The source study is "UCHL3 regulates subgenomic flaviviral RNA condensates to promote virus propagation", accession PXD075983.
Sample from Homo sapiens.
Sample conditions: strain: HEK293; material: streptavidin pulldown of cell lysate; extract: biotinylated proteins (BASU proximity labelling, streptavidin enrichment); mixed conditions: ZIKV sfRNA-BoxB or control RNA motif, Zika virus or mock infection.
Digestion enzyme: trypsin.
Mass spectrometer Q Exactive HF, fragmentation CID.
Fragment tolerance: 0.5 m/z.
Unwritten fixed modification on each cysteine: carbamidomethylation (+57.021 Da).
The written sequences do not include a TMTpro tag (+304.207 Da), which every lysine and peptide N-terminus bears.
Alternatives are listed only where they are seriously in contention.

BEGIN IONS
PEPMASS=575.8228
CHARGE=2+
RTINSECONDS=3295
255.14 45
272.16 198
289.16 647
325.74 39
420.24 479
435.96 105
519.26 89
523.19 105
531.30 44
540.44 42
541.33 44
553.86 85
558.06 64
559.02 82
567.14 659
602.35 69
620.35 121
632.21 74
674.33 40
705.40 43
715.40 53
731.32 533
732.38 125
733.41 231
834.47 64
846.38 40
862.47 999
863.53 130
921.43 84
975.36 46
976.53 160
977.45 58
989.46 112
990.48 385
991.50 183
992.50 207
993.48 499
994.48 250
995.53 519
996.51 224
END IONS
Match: DVTLENR
Probability: 99%
Competing matches: -
Elemental formula: C42[13C]7H84N12[15N]2O17 | Monoisotopic mass: 1149.6314 Da | Error: -0.3 ppm | Explained intensity: 60% | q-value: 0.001 | Protein match: Serine--tRNA ligase, cytoplasmic (SARS1, P49591) | Protein positions: 499-505 | Species: Homo sapiens | Measured neutral mass: 1149.631 Da
Fragment annotation:
289.16 → y2 +NR
531.30 → y4 +LE
632.21 → y5 +T
731.32 → y6 +V
420.24 → b1 +D
519.26 → b2 +V
620.35 → b3 +T
733.41 → b4 +L
862.47 → b5 +E
976.53 → b6 +N
272.16 → y2-NH3
602.35 → b3-H2O
715.40 → b4-H2O
705.40 → a4
834.47 → a5
567.14 → p-H2O(2+)
732.38 → y6+i
863.53 → b5+i
977.45 → b6+i